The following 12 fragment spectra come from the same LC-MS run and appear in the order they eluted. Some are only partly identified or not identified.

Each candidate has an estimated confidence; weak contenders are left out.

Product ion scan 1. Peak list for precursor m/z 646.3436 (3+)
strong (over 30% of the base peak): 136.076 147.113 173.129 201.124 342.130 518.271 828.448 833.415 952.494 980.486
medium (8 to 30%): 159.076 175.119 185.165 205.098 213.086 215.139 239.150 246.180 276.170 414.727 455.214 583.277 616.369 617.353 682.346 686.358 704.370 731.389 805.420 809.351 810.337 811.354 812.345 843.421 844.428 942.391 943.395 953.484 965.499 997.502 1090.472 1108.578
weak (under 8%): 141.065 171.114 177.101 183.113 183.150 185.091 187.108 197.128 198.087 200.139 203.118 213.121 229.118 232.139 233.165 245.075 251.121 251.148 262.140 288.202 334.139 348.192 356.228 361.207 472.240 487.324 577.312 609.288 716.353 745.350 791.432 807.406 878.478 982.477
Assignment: VRFDVSEFKPDEIQVK selected as M+1
ID confidence: 99%
Monoisotopic mass: 1935.0102 Da | From protein: SHSP domain-containing protein (DPMN_007994, A0A9D4RWX0) | Residues whose order the peaks leave open: V1-D4, V5-S6, I13-Q14
Identified fragments: y_1 147.113, y_2 246.180, y_4 487.324, y_5 616.369, y_6 731.389, y_7 828.448, y_7^2 414.727, b_4 518.271, b_6 704.370, b_7 833.415, b_8 980.486, b_9 1108.578, y_3-18 356.228, b_2-17 239.150, b_4-17^2 251.121, b_6-18 686.358, b_12-18^2 716.353, a_7 805.420, a_8 952.494, int PDE 342.130, int PDEI 455.214

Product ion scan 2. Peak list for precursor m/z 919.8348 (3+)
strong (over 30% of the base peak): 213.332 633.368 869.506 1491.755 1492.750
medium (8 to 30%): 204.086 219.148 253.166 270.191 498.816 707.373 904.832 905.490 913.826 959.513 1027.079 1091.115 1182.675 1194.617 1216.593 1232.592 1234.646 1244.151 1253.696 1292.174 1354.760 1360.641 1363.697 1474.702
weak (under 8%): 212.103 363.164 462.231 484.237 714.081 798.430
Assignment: LRVTTAVVRPGDQFVNNAIQTATER selected as M+1
ID confidence: 60%
Lower-ranked matches: something unlisted (prob. 40%)
Identified fragments: y_12 1363.697, y_13 1491.755, y_22^2 1194.617, y_23^2 1244.151, b_2 270.191, b_9^2 498.816, b_12^2 633.368, b_2-17 253.166, prec-17^3 913.826, y_13 isotope 1492.750

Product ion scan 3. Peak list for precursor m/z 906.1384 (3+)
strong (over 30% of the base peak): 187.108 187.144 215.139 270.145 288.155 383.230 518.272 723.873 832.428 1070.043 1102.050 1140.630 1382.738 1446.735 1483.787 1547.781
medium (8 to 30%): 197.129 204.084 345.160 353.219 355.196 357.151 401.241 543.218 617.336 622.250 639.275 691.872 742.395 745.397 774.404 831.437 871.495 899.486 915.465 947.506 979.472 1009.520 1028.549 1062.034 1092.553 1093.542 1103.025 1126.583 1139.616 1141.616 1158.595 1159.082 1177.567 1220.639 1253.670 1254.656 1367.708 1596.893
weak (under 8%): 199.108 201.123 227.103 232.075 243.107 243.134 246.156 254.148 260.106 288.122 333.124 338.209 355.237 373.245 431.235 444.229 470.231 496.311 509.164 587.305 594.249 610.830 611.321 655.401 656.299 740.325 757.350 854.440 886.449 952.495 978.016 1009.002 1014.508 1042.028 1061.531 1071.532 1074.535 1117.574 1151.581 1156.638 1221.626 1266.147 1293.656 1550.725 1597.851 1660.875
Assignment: SVTLLGENNQITPEKLM[+15.9949]SQVSNAAR
ID confidence: 99%
Monoisotopic mass: 2715.3861 Da | Mass error: +2.7 ppm | From protein: Alpha-2-macroglobulin (DPMN_107739, A0A9D4K7I7) | Residues whose order the peaks leave open: S1-V2, G6-E7, N8-Q10, N22-A23, A24-R25
Identified fragments: y_2 246.156, y_4 431.235, y_5 518.272, y_6 617.336, y_7 745.397, y_8 832.428, y_9 979.472, y_10 1092.553, y_11 1220.639, y_11^2 610.830, y_13 1446.735, y_13^2 723.873, y_14 1547.781, y_14^2 774.404, y_15 1660.875, y_18^2 1009.002, y_20^2 1102.050, y_21^2 1158.595, b_2 187.108, b_3 288.155, b_4 401.241, b_13 1367.708, y_9-64 915.465, y_10-64 1028.549, y_10-18 1074.535, y_11-64 1156.638, y_13-64 1382.738, y_13-64^2 691.872, y_14-64 1483.787, y_14-64^2 742.395, y_16-17^2 886.449, y_20-64^2 1070.043, y_20-17^2 1093.542, y_21-64^2 1126.583, b_3-18 270.145, b_4-18 383.230, b_5-18 496.311, b_19-17^2 1042.028, a_4 373.245, int TL-28 187.144, int TL-18 197.129, int TP 199.108, int VT 201.123, int TL 215.139, int PE 227.103, int NQ 243.107, int PEK 355.196, int NNQ 357.151

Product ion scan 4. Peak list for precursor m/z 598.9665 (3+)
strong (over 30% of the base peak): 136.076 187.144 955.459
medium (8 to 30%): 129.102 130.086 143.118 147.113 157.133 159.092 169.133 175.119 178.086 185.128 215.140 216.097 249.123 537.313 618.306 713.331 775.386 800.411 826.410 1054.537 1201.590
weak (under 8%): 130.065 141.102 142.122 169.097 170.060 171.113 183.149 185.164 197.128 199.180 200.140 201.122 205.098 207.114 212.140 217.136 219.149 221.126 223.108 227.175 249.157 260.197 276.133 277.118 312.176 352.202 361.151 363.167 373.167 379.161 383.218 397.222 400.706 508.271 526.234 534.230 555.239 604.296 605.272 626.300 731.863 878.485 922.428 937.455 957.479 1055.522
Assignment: TLYSQFVEISNEAHR selected as M+1
ID confidence: 99%
Monoisotopic mass: 1792.8744 Da | From protein: Angiotensin-converting enzyme (DPMN_080196, A0A9D3YV62) | Residues whose order the peaks leave open: T1-L2, Y3-Q5, N11-E12
Identified fragments: y_1 175.119, y_2 312.176, y_3 383.218, y_5 626.300, y_6 713.331, y_7 826.410, y_8 955.459, y_9 1054.537, y_10 1201.590, b_2 215.140, y_8-18 937.455, b_2-18 197.128, a_2 187.144, int IS 201.122, int SQ 216.097, int QF 276.133, int YSQ-18 361.151, int SQF 363.167, int YSQ 379.161, immonium Y 136.076

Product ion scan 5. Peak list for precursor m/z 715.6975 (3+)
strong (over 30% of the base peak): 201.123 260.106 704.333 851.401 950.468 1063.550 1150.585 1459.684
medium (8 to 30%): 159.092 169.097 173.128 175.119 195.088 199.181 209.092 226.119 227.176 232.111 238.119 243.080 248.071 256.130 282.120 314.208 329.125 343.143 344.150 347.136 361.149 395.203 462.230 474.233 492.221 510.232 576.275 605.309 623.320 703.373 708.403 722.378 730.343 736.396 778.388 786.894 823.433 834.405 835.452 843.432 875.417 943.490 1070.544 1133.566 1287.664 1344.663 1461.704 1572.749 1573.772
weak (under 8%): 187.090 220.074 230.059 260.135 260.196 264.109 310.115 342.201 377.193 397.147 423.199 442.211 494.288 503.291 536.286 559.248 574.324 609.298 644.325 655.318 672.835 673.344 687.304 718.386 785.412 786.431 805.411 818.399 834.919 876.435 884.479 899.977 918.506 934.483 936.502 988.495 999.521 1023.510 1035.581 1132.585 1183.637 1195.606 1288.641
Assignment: VC[+57.0215]SLLLDGHSLVFQNTGER
ID confidence: 75%
Lower-ranked matches: something unlisted (prob. 25%)
Identified fragments: y_1 175.119, y_4 462.230, y_5 576.275, y_6 704.333, y_7 851.401, y_8 950.468, y_9 1063.550, y_10 1150.585, y_11^2 644.325, y_12 1344.663, y_12^2 672.835, y_13 1459.684, y_13^2 730.343, y_14^2 786.894, y_15^2 843.432, y_16^2 899.977, y_17^2 943.490, y_18^2 1023.510, b_2 260.106, b_3 347.136, b_11 1195.606, b_14^2 785.412, y_5-17 559.248, y_6-17 687.304, y_10-18 1132.585, y_10-17 1133.566, y_15-17^2 834.919, y_17-18^2 934.483, b_3-18 329.125, b_4-18 442.211, a_2 232.111, int SL-28 173.128, int GH 195.088, int LL-28 199.181, int SL 201.123, int C[+57.0215]S-28 220.074, int LL 227.176, int C[+57.0215]S-18 230.059, int C[+57.0215]S 248.071, int GHS-18 264.109, int GHS 282.120, int DGH 310.115, int SLL 314.208, int LLD 342.201, int GHSL 395.203, int DGHS 397.147, int LDGH 423.199

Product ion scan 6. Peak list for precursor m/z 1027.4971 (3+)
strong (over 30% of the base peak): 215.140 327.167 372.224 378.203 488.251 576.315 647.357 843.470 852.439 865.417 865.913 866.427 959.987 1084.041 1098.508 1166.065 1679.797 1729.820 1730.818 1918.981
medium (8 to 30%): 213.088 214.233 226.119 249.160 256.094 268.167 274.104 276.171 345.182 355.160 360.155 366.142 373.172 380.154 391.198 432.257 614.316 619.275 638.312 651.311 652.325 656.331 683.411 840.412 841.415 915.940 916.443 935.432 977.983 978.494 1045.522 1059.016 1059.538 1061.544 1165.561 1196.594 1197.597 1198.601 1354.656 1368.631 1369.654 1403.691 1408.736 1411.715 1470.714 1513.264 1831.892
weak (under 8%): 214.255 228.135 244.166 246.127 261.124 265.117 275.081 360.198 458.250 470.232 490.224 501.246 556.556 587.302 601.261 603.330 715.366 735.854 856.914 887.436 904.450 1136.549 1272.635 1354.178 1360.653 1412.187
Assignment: ESGVYTIYPDFKPSGLQVYC[+57.0215]EVDREK selected as M+1
ID confidence: 90%
Monoisotopic mass: 3078.4645 Da | From protein: Fibrinogen C-terminal domain-containing protein (DPMN_165562, A0A9D4EXU6) | Residues whose order the peaks leave open: E1-G3, T6-I7, P9-D10, P13-V18, C20-D23, R24-K26
Identified fragments: y_3 432.257, y_7 935.432, y_8 1098.508, y_14 1679.797, y_14^2 840.412, y_15^2 904.450, y_16^2 977.983, y_18^2 1084.041, y_19^2 1165.561, y_21^2 1272.635, y_22^2 1354.178, y_23^2 1403.691, b_3 274.104, b_4 373.172, b_3-18 256.094, b_4-18 355.160, b_6-18 619.275, int PDF 360.155, int YTI 378.203, int DFK 391.198, int PDFK 488.251, y_19^2 isotope 1166.065

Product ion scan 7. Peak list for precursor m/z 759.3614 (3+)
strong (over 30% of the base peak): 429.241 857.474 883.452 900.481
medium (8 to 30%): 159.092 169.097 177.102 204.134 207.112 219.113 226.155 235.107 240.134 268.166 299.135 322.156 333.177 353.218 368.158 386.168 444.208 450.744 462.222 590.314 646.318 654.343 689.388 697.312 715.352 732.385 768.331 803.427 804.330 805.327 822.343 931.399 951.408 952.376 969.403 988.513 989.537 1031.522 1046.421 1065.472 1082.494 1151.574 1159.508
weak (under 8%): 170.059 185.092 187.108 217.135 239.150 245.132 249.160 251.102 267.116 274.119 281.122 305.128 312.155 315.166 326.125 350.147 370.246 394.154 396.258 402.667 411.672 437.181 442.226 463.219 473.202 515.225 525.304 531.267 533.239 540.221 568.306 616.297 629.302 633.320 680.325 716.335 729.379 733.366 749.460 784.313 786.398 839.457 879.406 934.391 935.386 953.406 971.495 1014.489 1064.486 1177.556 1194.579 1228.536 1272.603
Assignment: WYSPSNSFIYMPAVK[+43.0058]EEGK
ID confidence: 90%
Monoisotopic mass: 2275.0620 Da | Mass error: +0.2 ppm | From protein: Alpha-2-macroglobulin (DPMN_107739, A0A9D4K7I7) | Residues whose order the peaks leave open: W1-Y2, P4-S7
Identified fragments: y_2 204.134, y_3 333.177, y_4 462.222, y_5 633.320, y_6 732.385, y_7 803.427, y_8 900.481, y_8^2 450.744, y_9 1031.522, y_10 1194.579, y_11^2 654.343, b_2 350.147, b_3 437.181, b_7 822.343, b_8 969.403, b_9 1082.494, b_18^2 1065.472, y_2-17 187.108, y_3-18 315.166, y_4-18 444.208, y_5-17 616.297, y_6-17 715.352, y_7-17 786.398, y_8-17 883.452, y_8-17^2 442.226, y_9-17 1014.489, y_10-17 1177.556, b_7-18 804.330, b_7-17 805.327, b_8-18 951.408, b_8-17 952.376, b_9-18 1064.486, b_10-17 1228.536, a_2 322.156, int PA 169.097, int SP 185.092, int SF-28 207.112, int SF 235.107, int YS 251.102, int PAV 268.166, int PSN-18 281.122, int PSN 299.135, int SPSN 386.168, int PSNSF 533.239, int PAVK[+43.0058]E 568.306, int PSNSFI 646.318, immonium W 159.092

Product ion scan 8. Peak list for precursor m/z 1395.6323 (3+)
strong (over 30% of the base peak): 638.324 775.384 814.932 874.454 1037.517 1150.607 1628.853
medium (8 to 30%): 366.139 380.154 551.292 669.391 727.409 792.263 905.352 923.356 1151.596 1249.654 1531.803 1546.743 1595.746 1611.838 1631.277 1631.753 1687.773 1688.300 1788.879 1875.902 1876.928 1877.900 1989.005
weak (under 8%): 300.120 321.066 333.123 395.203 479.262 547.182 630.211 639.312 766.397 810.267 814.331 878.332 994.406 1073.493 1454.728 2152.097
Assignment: TDTC[+57.0215]C[+57.0215]TALASSIVC[+57.0215]EGSSMYLSC[+57.0215]PPGQVLYVHSGVYGR selected as M+2
ID confidence: 90%
Monoisotopic mass: 4181.8625 Da | From protein: SUEL-type lectin domain-containing protein (DPMN_096339, A0A9D4L9P8) | Residues whose order the peaks leave open: T1-A7, S10-M19, P25-Q27, G34-V35, Y36-R38
Identified fragments: y_3 395.203, y_5 551.292, y_6 638.324, y_7 775.384, y_8 874.454, y_9 1037.517, y_10 1150.607, y_11 1249.654, y_14 1531.803, y_14^2 766.397, y_15 1628.853, y_15^2 814.932, y_16 1788.879, y_17 1875.902, y_18 1989.005, y_19 2152.097, b_7 810.267, b_8 923.356, b_9 994.406, y_15-17 1611.838, b_3-18 300.120, b_7-18 792.263, b_8-18 905.352, int C[+57.0215]C[+57.0215] 321.066, int C[+57.0215]TA 333.123, int PPGQV 479.262

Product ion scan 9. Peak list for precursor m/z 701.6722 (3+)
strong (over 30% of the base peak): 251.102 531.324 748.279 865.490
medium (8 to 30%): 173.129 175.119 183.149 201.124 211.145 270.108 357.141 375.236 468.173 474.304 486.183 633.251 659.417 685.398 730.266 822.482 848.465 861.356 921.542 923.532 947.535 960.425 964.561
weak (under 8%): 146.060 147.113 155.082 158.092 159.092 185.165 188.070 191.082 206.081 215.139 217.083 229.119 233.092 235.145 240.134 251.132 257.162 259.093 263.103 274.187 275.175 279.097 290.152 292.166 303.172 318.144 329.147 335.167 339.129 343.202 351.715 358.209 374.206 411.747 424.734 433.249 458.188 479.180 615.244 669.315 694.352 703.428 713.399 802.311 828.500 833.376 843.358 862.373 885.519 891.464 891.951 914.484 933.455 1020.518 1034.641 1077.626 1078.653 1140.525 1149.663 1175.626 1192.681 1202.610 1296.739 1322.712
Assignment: unknown

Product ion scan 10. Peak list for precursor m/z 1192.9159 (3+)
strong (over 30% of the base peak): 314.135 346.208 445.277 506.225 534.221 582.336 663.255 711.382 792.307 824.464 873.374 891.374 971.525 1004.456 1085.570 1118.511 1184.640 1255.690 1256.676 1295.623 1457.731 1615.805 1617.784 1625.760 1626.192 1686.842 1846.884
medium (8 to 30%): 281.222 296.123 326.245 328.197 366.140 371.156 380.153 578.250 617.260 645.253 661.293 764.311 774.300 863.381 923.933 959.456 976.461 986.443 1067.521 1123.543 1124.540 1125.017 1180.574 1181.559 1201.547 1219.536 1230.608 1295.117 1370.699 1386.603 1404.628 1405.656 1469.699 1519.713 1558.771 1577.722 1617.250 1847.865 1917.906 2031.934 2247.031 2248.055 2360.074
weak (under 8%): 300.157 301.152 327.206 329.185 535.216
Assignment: VLIPDTGYEEVLNTNAC[+57.0215]AGTSDAVNFLEHVQAK selected as M+1
ID confidence: 98%
Monoisotopic mass: 3574.7250 Da | From protein: P/Homo B domain-containing protein (DPMN_111479, A0A9D4KDZ7) | Residues whose order the peaks leave open: V1-I3, P4-D5, T6-V11, N13-T14, Q31-K33
Identified fragments: y_3 346.208, y_4 445.277, y_5 582.336, y_6 711.382, y_7 824.464, y_8 971.525, y_9 1085.570, y_10 1184.640, y_11 1255.690, y_12 1370.699, y_13 1457.731, y_14 1558.771, y_15 1615.805, y_16 1686.842, y_17 1846.884, y_17^2 923.933, y_18 1917.906, y_18^2 959.456, y_19 2031.934, y_21 2247.031, y_22^2 1180.574, y_28^2 1519.713, y_30^2 1625.760, b_3 326.245, y_3-18 328.197, y_3-17 329.185, y_30-17^2 1617.250, int PDT-18 296.123, int PDT 314.135, int PDTG 371.156, int PDTGY 534.221

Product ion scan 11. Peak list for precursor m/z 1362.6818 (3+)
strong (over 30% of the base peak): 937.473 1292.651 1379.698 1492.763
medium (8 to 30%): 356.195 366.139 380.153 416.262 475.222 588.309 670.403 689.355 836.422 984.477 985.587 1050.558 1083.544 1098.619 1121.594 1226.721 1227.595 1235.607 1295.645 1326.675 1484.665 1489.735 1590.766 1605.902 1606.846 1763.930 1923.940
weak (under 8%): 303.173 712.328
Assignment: DKPKTDNWLEVYGAETSNIC[+57.0215]GTLISGNALTFTGDQLR selected as M+1
ID confidence: 85%
Lower-ranked matches: something unlisted (prob. 15%)
Monoisotopic mass: 4083.9848 Da | From protein: Reelin (DPMN_131701, A0A9D4FR46) | Residues whose order the peaks leave open: D1-E10, G13-I19, G21-L23, G26-N27, G33-D34, Q35-R37
Identified fragments: y_3 416.262, y_5 588.309, y_6 689.355, y_7 836.422, y_8 937.473, y_9 1050.558, y_10 1121.594, y_12 1292.651, y_13 1379.698, y_14 1492.763, y_17 1763.930, y_18 1923.940, b_10 1227.595, b_11 1326.675, b_12 1489.735, int GNAL 356.195

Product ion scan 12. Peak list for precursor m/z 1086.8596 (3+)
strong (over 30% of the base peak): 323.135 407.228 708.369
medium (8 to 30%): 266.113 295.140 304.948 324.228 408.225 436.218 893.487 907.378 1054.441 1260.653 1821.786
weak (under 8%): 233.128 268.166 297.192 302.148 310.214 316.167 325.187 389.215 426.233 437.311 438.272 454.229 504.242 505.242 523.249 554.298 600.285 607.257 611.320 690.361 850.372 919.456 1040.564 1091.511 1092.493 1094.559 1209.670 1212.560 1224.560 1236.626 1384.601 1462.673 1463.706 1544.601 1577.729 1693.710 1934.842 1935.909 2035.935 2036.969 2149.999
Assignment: EGPGLSMNPLLLTLEDDSDGYFK[+58.0055]PGFPYK
ID confidence: 35%
Lower-ranked matches: something unlisted (prob. 65%)
Identified fragments: y_3 407.228, y_4 554.298, y_5 611.320, y_6 708.369, y_12 1463.706, y_14 1693.710, y_18 2149.999, b_5 454.229, b_3-18 266.113, b_4-18 323.135, b_5-18 436.218, b_6-18 523.249, b_20-18 2036.969, a_5 426.233, int PGL 268.166, int PGF 302.148, int PLL 324.228, int NPL 325.187, int PLLL 437.311, int NPLL 438.272, int PGLSMN 600.285

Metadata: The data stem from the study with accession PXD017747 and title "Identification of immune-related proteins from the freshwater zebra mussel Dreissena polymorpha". organism=Dreissena polymorpha. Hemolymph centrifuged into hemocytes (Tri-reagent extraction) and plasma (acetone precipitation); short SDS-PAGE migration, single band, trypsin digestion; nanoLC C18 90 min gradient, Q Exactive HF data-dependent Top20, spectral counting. Cleaved with trypsin. Source instrument: Q Exactive HF.